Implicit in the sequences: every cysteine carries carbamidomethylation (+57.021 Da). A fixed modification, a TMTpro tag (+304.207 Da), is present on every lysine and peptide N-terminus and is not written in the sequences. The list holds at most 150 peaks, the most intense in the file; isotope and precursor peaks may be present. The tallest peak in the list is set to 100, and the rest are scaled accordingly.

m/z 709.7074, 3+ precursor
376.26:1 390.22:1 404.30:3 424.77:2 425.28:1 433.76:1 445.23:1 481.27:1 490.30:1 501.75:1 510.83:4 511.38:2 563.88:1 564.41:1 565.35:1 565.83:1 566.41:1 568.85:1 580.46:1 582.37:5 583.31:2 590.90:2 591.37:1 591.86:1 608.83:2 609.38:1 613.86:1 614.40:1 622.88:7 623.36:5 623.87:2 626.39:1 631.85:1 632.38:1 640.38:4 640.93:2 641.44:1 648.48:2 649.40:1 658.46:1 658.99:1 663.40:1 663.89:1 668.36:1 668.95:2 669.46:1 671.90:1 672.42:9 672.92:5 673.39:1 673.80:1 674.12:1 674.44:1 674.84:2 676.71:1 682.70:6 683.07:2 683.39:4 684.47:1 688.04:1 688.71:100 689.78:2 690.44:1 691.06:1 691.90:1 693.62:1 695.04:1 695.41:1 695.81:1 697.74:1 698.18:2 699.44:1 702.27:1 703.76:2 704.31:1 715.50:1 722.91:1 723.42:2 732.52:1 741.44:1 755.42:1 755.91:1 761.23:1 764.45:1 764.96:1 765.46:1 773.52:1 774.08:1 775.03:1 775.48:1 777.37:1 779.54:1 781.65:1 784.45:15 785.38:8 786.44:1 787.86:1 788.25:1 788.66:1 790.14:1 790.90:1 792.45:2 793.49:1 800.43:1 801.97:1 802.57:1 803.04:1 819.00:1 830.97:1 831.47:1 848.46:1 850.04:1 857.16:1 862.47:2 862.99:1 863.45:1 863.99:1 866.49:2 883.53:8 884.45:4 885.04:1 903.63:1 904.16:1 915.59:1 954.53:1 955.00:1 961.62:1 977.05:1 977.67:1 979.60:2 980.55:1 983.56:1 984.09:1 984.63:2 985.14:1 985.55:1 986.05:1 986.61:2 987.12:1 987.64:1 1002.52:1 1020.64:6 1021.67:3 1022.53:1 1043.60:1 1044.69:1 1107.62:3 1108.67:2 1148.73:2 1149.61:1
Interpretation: VPM[+15.9949]MSLQHVTTPYFR, medium, 75%; or VPMM[+15.9949]SLQHVTTPYFR, very low, 20%
Too few site-determining ions to place the modification firmly.
Observed mass: 2126.100 Da
Fragment annotation (best match):
404.30 b(1)
510.83 y(8)^2
582.37 y(4)
583.31 y(4) isotope
648.48 b(3)
649.40 b(3) isotope
672.42 b(9)^2
683.39 y(5)
684.47 y(5) isotope
703.76 prec-H2O^3
784.45 y(6)
785.38 y(6) isotope
883.53 y(7)
884.45 y(7) isotope
1020.64 y(8)
1021.67 y(8) isotope
1107.62 b(7)
1108.67 b(7) isotope

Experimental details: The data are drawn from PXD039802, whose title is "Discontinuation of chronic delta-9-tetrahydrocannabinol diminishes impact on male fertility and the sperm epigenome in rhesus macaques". The sample comes from Macaca mulatta. The sample: run type: fraction series; material: seminal fluid; mixed conditions: pre-THC, moderate THC, heavy THC and post-discontinuation samples plus pooled reference. The digestion used trypsin. Mass spectrometer used: Orbitrap Fusion. The fragment scans are low resolution (about ±0.5 m/z).